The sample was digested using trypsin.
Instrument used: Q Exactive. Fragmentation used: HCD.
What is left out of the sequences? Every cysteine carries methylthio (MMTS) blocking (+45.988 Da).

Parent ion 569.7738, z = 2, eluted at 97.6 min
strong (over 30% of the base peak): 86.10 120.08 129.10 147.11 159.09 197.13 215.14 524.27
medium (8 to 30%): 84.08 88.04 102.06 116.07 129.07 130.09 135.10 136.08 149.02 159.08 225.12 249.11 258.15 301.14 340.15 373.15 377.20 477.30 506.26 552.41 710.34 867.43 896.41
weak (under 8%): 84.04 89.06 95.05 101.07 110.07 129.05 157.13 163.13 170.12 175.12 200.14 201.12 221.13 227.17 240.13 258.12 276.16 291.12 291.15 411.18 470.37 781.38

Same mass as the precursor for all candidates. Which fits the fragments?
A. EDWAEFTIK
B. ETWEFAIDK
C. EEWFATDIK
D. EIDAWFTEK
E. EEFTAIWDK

Final answer: D, EIDAWFTEK. Compare the matched b and y ions: 1 for A, 1 for B, 1 for C, 7 for D and 1 for E.

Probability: 99%
Identified fragments: immonium L/I = 86.10; a2+ = 215.14; immonium F = 120.08; immonium W = 159.09; y1-H2O+ = 129.10; y1+ = 147.11; y4+ = 524.27; y5+ = 710.34; y3+ = 377.20; b3-H2O+ = 340.15; immonium K-NH3 = 84.08; b2-H2O+ = 225.12; a1+ = 102.06; y7+ = 896.41; y4-H2O+ = 506.26; immonium D = 88.04; y1-NH3+ = 130.09; int DAW = 373.15; y2-H2O+ = 258.15; y6+ = 781.38; immonium E-H2O = 84.04; y2+ = 276.16; int AW = 258.12; b4-H2O+ = 411.18